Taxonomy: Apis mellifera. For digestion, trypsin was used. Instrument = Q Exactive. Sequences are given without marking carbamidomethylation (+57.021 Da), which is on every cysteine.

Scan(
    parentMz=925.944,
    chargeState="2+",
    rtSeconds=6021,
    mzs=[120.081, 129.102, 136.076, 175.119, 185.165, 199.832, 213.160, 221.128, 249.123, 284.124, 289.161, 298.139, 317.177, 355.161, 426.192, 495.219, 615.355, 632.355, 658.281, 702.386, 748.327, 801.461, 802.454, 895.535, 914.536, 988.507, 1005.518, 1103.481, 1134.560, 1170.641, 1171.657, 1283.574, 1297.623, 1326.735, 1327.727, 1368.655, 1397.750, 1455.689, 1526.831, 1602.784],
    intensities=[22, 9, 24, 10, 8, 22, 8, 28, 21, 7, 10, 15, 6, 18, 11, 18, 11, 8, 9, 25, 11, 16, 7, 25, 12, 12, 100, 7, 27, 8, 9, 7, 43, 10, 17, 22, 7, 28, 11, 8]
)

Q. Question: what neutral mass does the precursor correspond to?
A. 1849.873 Da; that is (m/z − 1.00728) times 2.

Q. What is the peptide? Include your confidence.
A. {"TFFSAYEPFENIVMR": "99%"}

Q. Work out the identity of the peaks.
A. 1005.518 y8 | 1297.623 y10 | 221.128 a2 | 1455.689 y12 | 1134.560 y9 | 136.076 Imm-Y | 120.081 Imm-F | 1368.655 y11 | 249.123 b2 | 175.119 y1 | 632.355 y5 | 185.165 int IV-CO | 213.160 int IV

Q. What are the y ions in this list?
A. y1, y5, y8, y9, y10, y11 and y12.

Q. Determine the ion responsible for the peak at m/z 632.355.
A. The peak at m/z 632.355 is y5: the last 5 residues (NIVMR), charge 1+.

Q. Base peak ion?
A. The peak at m/z 1005.518 is y8: the last 8 residues (PFENIVMR), charge 1+.

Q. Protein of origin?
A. La protein homolog (411833, A0A7M7R780), residues 160 to 174.